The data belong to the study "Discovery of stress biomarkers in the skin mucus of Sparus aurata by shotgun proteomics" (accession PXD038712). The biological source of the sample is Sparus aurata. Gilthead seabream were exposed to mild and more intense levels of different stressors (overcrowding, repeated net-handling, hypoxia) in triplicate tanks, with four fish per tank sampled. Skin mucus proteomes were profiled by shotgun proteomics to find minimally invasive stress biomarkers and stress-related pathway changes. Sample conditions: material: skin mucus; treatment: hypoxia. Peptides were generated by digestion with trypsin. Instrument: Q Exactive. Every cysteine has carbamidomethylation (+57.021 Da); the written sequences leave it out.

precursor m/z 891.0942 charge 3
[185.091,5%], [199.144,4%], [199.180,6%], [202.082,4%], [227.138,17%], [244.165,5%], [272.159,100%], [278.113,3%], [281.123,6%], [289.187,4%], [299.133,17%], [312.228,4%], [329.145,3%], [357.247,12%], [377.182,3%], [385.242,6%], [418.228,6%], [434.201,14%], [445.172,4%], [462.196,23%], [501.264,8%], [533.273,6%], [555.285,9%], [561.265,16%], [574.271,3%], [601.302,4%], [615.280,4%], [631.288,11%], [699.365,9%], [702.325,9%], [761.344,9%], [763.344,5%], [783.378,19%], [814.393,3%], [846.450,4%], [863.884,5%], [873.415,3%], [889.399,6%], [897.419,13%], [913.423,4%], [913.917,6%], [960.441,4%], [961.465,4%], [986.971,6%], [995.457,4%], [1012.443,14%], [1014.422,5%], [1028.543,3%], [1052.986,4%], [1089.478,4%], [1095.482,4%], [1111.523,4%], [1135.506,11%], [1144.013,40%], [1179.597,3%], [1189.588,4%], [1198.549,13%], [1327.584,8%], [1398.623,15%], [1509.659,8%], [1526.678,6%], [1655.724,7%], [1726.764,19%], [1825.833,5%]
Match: TGLIPSNYVAEQAESVDNPMHEAAK
Match confidence: 99%
PTMs: none | Matched intensity: 71% | Backbone bonds with an ion: 17 of 24 | Source protein: Osteoclast-stimulating factor 1 (OSTF1, A0A671UW34) | Protein positions: 58-82 | Taxon: Sparus aurata
Marked peaks: [(185.091, "int(PS)"), (202.082, "int(SN)"), (244.165, "a3"), (272.159, "b3"), (278.113, "int(NY)"), (281.123, "int(PSN-H2O)"), (289.187, "y3"), (299.133, "int(PSN)"), (329.145, "int(AEQ)"), (357.247, "a4"), (377.182, "int(NYV)"), (385.242, "b4"), (418.228, "y4"), (462.196, "int(PSNY)"), (555.285, "y5"), (561.265, "int(PSNYV)"), (783.378, "y7"), (863.884, "y16++"), (897.419, "y8"), (913.423, "y17++"), (913.917, "y17++ 13C"), (1012.443, "y9"), (1095.482, "y20++"), (1111.523, "y10"), (1135.506, "y21-NH3++"), (1144.013, "y21++"), (1198.549, "y11"), (1327.584, "y12"), (1398.623, "y13"), (1509.659, "y14-NH3"), (1526.678, "y14"), (1655.724, "y15"), (1726.764, "y16"), (1825.833, "y17")]